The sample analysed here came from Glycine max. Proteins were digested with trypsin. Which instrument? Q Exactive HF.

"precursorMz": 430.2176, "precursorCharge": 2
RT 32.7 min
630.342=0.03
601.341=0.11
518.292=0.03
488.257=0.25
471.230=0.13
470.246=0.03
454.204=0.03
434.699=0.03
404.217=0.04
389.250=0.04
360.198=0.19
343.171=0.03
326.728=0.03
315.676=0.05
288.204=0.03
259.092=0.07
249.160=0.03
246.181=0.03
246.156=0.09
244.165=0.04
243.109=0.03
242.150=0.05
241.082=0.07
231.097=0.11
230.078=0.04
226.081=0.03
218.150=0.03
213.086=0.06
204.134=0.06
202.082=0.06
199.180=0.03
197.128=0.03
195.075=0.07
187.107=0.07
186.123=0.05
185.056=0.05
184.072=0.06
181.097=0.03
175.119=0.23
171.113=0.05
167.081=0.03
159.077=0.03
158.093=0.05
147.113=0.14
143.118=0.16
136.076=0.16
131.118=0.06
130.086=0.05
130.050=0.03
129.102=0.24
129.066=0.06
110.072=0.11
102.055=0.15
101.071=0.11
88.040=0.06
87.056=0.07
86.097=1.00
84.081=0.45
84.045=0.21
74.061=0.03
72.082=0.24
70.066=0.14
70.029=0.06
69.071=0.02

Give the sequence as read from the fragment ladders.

The 2+ precursor ion, m/z 430.2176, has neutral mass 858.421 Da.

The y-ion series, read from the C-terminus, with a start of 19.018 (water plus a proton):
y1 175.119: +156.101 = R
y2 246.156: +71.037 = A
y3 360.198: +114.042 = N
y4 488.257: +128.059 = Q
y5 601.341: +113.084 = L/I
Remainder from the last y ion to MH+: 258.09 = perhaps E + E

Putting the steps together: {258.09}LQNAR. This is not a full sequence. L stands for leucine or isoleucine, which have the same mass.

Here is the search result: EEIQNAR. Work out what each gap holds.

258.09 = EE (calculated 258.085)
Peptide mass: 858.420 Da (calculated).

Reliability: 99%
Ions assigned: imm E-H2O = 84.05 | imm L/I = 86.10 | imm N = 87.06 | imm Q = 101.07 | a1 = 102.06 | y1-NH3 = 158.09 | y1 = 175.12 | a2 = 231.10 | b2-H2O = 241.08 | IQ internal = 242.15 | QN internal = 243.11 | y2 = 246.16 | b2 = 259.09 | y3-NH3 = 343.17 | y3 = 360.20 | y4-H2O = 470.25 | y4-NH3 = 471.23 | y4 = 488.26 | y5 = 601.34